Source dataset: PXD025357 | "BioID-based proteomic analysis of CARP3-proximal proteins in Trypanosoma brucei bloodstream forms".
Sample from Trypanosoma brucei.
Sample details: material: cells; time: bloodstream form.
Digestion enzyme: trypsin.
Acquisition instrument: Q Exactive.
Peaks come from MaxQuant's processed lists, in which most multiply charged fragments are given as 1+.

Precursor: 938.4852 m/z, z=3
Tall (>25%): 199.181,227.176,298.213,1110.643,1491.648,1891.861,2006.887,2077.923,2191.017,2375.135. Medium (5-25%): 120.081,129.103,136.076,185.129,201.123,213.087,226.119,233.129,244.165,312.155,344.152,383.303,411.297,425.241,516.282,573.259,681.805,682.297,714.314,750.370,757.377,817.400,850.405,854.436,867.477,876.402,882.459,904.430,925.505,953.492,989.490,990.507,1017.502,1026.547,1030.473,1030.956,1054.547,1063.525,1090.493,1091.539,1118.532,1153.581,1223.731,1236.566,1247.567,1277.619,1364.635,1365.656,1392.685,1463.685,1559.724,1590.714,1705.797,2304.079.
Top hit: IM[Oxidation]RPQSM[Oxidation]IEEDEVLPDVITVIEPK (confidence 0.90)
Modifications: oxidation on M2 and oxidation on M7
Bond coverage: 9 of 23
Precursor neutral mass: 2812.434 Da
Ions assigned: 129.103 (y1-H2O), 233.129 (a2), 244.165 (y2), 681.805 (b11^2), 876.402 (b7), 989.490 (b8), 1110.643 (y10), 1118.532 (b9), 1223.731 (y11), 1247.567 (b10), 1491.648 (b12), 1590.714 (b13)